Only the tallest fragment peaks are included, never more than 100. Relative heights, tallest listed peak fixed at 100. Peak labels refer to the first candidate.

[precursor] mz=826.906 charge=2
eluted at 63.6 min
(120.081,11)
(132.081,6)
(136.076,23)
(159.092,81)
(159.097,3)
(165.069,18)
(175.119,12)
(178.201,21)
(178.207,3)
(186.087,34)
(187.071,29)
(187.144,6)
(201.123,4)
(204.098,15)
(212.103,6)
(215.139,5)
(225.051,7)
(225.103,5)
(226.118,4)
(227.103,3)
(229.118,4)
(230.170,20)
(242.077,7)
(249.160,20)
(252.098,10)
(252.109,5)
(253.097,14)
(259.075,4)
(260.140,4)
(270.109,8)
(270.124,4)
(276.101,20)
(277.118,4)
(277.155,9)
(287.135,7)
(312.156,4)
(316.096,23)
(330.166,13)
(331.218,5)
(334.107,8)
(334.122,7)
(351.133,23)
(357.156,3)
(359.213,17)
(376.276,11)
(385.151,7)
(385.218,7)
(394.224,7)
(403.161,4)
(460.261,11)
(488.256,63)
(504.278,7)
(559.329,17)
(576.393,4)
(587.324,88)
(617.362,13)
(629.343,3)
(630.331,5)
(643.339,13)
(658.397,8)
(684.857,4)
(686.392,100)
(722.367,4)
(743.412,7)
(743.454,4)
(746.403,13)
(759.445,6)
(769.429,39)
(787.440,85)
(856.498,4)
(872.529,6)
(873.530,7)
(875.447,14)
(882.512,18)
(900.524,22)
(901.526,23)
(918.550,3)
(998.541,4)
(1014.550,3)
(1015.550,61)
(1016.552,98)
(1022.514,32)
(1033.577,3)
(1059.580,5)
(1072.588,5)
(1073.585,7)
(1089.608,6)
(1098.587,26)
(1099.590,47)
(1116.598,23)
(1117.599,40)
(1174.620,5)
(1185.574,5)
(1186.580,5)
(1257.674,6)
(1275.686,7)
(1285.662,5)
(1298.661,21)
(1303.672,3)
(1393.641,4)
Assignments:
* 159.092 = W immonium
* 186.087 = y2-H2O
* 187.071 = y2-NH3
* 187.144 = internal TI-CO
* 201.123 = internal VT
* 204.098 = y2
* 215.139 = internal TI
* 229.118 = internal EV
* 230.170 = cleaved tag
* 276.101 = internal M(ox)Q
* 287.135 = y3-CH4SO
* 312.156 = internal TID-H2O
* 330.166 = internal TID
* 331.218 = a1
* 334.107 = y3-NH3
* 334.122 = internal WM(ox)
* 351.133 = y3
* 359.213 = b1
* 385.151 = internal DTW-H2O
* 403.161 = internal DTW
* 460.261 = a2
* 488.256 = b2
* 559.329 = a3
* 587.324 = b3
* 658.397 = a4
* 686.392 = b4
* 759.445 = a5
* 769.429 = b5-H2O
* 787.440 = b5
* 872.529 = a6
* 882.512 = b6-H2O
* 900.524 = b6
* 901.526 = b6 isotope
* 1015.550 = b7
* 1098.587 = b8-H2O
* 1116.598 = b8
Leading candidate: (tmt)-EEVVTIDTWM(ox)QG
Assignment confidence: confident, 99%
Runners-up: nothing close
Elemental formula: C69[13C]4H114N15[15N]O25S
Share of listed intensity explained: 57%
Backbone bonds with an ion: 10 of 11
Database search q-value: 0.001
Measured neutral mass: 1651.797 Da

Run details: Biological source: Mus musculus. Sample conditions: run type: fraction series; material: liver; genotype: Hlcs floxed; time: 24 h fasted; tmt mix: eGFP-injected control and iCre-injected Hlcs liver knockout; fraction: 22. Cleavage enzyme: trypsin. Precursors were fragmented using HCD; instrument: Orbitrap Fusion Lumos.